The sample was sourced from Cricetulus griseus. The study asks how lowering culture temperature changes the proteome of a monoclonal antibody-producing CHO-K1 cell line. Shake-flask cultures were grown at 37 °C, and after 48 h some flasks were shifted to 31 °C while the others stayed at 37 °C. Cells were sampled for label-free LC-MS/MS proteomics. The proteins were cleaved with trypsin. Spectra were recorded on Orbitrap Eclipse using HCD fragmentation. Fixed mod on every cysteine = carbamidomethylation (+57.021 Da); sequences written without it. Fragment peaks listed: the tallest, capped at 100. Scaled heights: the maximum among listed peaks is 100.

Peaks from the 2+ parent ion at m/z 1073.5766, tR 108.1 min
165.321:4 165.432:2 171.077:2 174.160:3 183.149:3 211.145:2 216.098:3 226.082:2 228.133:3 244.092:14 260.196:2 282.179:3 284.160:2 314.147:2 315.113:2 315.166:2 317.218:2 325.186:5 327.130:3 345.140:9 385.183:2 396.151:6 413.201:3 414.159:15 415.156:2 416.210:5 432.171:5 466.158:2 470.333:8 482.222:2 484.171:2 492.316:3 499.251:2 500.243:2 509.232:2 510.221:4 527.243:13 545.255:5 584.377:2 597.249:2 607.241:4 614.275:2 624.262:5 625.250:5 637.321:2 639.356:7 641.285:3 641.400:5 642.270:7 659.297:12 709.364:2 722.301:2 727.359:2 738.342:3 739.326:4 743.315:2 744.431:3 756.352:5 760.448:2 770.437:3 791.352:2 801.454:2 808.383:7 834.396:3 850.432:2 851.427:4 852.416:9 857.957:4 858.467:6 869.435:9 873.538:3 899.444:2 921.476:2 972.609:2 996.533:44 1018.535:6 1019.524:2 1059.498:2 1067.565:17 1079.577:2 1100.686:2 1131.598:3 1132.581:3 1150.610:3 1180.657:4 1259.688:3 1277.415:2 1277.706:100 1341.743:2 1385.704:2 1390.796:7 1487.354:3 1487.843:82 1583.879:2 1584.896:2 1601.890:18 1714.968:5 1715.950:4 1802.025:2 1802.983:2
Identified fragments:
* 260.20 = y2
* 470.33 = y4
* 584.38 = y5
* 641.40 = y6
* 770.44 = y7
* 996.53 = y9
* 1067.57 = y10
* 1180.66 = y11
* 1277.71 = y12
* 639.36 = y12(2+)
* 1390.80 = y13
* 1487.84 = y14
* 744.43 = y14(2+)
* 1601.89 = y15
* 801.45 = y15(2+)
* 1714.97 = y16
* 1802.03 = y17
* 244.09 = b2
* 345.14 = b3
* 432.17 = b4
* 545.26 = b5
* 659.30 = b6
* 756.35 = b7
* 869.44 = b8
* 1079.58 = b10
* 1150.61 = b11
* 1259.69 = y12-H2O
* 1583.88 = y15-H2O
* 226.08 = b2-H2O
* 327.13 = b3-H2O
* 414.16 = b4-H2O
* 527.24 = b5-H2O
* 641.29 = b6-H2O
* 642.27 = b6-NH3
* 738.34 = b7-H2O
* 739.33 = b7-NH3
* 851.43 = b8-H2O
* 852.42 = b8-NH3
* 216.10 = a2
* 183.15 = internal PL-CO
* 211.15 = internal PL
* 228.13 = internal LN
* 282.18 = internal PLA
* 315.17 = internal SLN
* 325.19 = internal LNP
* 416.21 = internal TSLN
* 492.32 = internal PLPLA
* 624.26 = internal PEEGNP
* 637.32 = internal PLAPEE
* 1584.90 = y15-H2O 13C
Sequence: NETSLNPLPLAPEEGNPLLK (very likely, 90%)
Mods: none
Mass error: +3.2 ppm
Explained intensity: 78%
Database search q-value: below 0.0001
Order taken from the database: N1-E2, P12-E13, P17-L18, L19-K20